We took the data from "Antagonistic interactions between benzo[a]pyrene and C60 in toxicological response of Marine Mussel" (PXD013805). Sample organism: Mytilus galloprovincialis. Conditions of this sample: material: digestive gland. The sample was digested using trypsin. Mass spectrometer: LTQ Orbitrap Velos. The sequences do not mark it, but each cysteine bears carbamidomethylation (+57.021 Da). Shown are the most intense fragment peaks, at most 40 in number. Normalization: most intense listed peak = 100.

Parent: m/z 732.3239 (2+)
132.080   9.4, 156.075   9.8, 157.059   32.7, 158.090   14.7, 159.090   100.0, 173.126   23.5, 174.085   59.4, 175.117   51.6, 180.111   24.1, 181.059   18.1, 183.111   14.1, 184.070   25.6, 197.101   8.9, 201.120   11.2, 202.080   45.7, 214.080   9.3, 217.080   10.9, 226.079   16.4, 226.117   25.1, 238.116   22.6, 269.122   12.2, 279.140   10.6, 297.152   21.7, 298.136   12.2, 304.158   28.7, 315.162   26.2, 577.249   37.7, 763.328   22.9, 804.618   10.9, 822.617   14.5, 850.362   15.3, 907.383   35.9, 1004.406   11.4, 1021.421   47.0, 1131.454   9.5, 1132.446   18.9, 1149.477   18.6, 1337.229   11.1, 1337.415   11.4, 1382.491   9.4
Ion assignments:
| m/z | ion |
|---|---|
| 175.117 | y1 |
| 304.158 | y2 |
| 577.249 | y5 |
| 763.328 | y6 |
| 850.362 | y7 |
| 907.383 | y8 |
| 1021.421 | y9 |
| 1149.477 | y10 |
| 202.080 | b2 |
| 315.162 | b3 |
| 158.090 | y1-NH3 |
| 1132.446 | y10-NH3 |
| 184.070 | b2-H2O |
| 297.152 | b3-H2O |
| 298.136 | b3-NH3 |
| 174.085 | a2 |
| 173.126 | int SL-CO |
| 183.111 | int SL-H2O |
| 201.120 | int SL |
| 217.080 | int SE |
| 159.090 | Imm-W |
ID: NSLQNGSWGSEER (0.99)
Chemical formula: C59H90N20O24
Mass error: -7.1 ppm
Matched intensity: 70%
Cleavages seen: 9 of 12
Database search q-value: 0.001
Observed mass: 1462.633 Da
Order not shown by the fragments: N1-S2, G9-E11